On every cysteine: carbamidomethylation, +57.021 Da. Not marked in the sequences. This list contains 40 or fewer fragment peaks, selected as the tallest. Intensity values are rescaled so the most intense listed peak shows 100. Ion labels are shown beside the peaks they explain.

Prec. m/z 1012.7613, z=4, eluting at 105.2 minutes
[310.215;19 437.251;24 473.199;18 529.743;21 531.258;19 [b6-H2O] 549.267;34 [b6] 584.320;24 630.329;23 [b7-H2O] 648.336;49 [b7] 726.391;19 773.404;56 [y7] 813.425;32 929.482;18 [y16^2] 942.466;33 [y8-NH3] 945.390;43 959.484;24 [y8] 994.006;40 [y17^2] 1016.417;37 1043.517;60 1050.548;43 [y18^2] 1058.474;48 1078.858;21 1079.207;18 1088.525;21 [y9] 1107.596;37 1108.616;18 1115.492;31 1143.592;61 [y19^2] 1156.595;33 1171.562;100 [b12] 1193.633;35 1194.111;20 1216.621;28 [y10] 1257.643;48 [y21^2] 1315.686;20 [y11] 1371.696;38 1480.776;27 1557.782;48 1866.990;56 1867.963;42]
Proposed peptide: VFSGSAVPAPEEESFEVWLEQATEIVKEWPVTEAEK (0.90)
Molecular formula: C185H275N41O61; Calculated mass: 4046.9677 Da; Precursor mass error: +11.9 ppm; Cleavages seen: 13 of 35; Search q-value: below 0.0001; Protein's organism: Homo sapiens; Observed mass: 4047.016 Da; Order not shown by the fragments: V1-A6, P8-E12, E13-F15, E16-V17, Q21-I25, P30-K36

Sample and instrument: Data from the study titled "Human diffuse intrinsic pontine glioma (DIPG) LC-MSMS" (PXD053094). Species sampled: Homo sapiens. Sample conditions: material: anti-Flag immunoprecipitate from whole-cell lysate; extract: Flag affinity pull-down, SDS-PAGE gel bands. Digestion enzyme: trypsin. Fragment spectra were generated by HCD and measured on Q Exactive HF.